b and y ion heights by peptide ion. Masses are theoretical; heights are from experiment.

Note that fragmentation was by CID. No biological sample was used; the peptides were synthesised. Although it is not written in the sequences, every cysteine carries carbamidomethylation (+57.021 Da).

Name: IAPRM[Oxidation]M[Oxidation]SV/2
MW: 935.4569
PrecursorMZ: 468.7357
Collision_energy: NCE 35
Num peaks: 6
185.128 90 b(2)
376.675 999 y(6)(2+)
410.196 50 b(7)(2+)
412.194 80 y(7)(2+)
752.343 310 y(6)
823.380 10 y(7)

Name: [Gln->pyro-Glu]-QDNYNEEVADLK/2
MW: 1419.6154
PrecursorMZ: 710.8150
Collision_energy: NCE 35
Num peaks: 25
227.066 40 b(2)
260.197 320 y(2)
337.690 40 y(6)(2+)
341.109 220 b(3)
375.224 480 y(3)
402.211 160 y(7)(2+)
446.261 909 y(4)
459.232 80 y(8)(2+)
504.173 490 b(4)
540.764 110 y(9)(2+)
545.329 519 y(5)
597.786 769 y(10)(2+)
618.215 340 b(5)
655.299 70 y(11)(2+)
674.372 999 y(6)
747.258 739 b(6)
803.415 579 y(7)
876.301 490 b(7)
917.457 899 y(8)
975.369 779 b(8)
1046.406 420 b(9)
1080.521 110 y(9)
1161.433 190 b(10)
1194.564 20 y(10)
1274.517 330 b(11)

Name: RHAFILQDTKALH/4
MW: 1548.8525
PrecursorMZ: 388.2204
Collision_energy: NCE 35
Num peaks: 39
147.587 30 b(2)(2+)
156.077 120 y(1)
183.106 40 b(3)(2+)
228.794 10 y(6)(3+)
234.650 30 y(4)(2+)
256.640 120 b(4)(2+)
269.161 20 y(2)
285.174 999 y(5)(2+)
289.505 10 b(7)(3+)
294.167 130 b(2)
309.175 30 y(8)(3+)
313.182 100 b(5)(2+)
327.847 30 b(8)(3+)
340.198 200 y(3)
342.687 50 y(6)(2+)
346.870 60 y(9)(3+)
361.530 30 b(9)(3+)
365.204 290 b(3)
369.724 120 b(6)(2+)
395.892 20 y(10)(3+)
406.717 70 y(7)(2+)
419.571 50 y(11)(3+)
427.907 30 b(11)(3+)
433.753 100 b(7)(2+)
463.259 360 y(8)(2+)
465.602 80 b(12)(3+)
468.293 90 y(4)
491.267 879 b(8)(2+)
512.273 210 b(4)
519.801 420 y(9)(2+)
541.791 20 b(9)(2+)
569.341 20 y(5)
593.335 150 y(10)(2+)
625.357 210 b(5)
628.854 30 y(11)(2+)
641.357 50 b(11)(2+)
684.367 50 y(6)
738.441 110 b(6)
812.426 30 y(7)

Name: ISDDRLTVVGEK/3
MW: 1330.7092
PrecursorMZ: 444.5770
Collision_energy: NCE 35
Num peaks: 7
201.123 40 b(2)
333.177 20 y(3)
432.245 40 y(4)
508.790 120 y(9)(2+)
531.314 20 y(5)
566.304 330 y(10)(2+)
609.820 999 y(11)(2+)